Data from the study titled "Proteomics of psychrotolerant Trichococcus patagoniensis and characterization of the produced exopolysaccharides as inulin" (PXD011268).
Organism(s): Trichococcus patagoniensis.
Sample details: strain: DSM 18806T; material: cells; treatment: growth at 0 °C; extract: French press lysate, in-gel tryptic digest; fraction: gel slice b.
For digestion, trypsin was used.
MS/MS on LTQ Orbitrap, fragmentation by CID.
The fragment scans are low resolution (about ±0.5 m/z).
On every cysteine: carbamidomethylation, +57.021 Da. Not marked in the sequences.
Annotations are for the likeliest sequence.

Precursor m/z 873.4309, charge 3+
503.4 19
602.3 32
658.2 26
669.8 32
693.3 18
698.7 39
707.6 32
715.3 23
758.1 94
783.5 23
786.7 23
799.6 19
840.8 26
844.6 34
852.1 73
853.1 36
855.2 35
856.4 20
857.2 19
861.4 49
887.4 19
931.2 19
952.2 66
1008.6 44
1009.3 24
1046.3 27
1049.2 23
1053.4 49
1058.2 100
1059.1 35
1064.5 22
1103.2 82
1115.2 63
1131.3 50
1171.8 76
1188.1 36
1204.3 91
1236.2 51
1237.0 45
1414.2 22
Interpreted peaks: y4 503.4 | y5 602.3 | b12++ 658.2 | b13++ 707.6 | y6 715.3 | b14++ 758.1 | y14++ 783.5 | b15++ 786.7 | b16++ or y7 844.6 | y8 931.2 | b18++ 952.2 | b19++ 1008.6 | y9 1046.3 | b20-H2O++ 1049.2 | b10 1053.4 | b20++ 1058.2 | y10 1103.2 | b21++ 1115.2 | y20++ 1131.3 | b22++ 1171.8 | y21++ 1188.1 | y11 1204.3 | b23++ 1236.2 | b13 1414.2
Possible peptides: {"ADGIPHYVTVDM(ox)VTGDSELVNLEK": "99%"}
Elemental formula: C113H180N28O41S
Calculated mass: 2617.2581 Da
Mass error: +4.9 ppm
Bond coverage: 14 of 23
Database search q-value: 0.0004
Protein match: CvpA family protein (C8U37_10541, A0A2T5IMU3)
Location: 176-199
Protein's organism: Trichococcus patagoniensis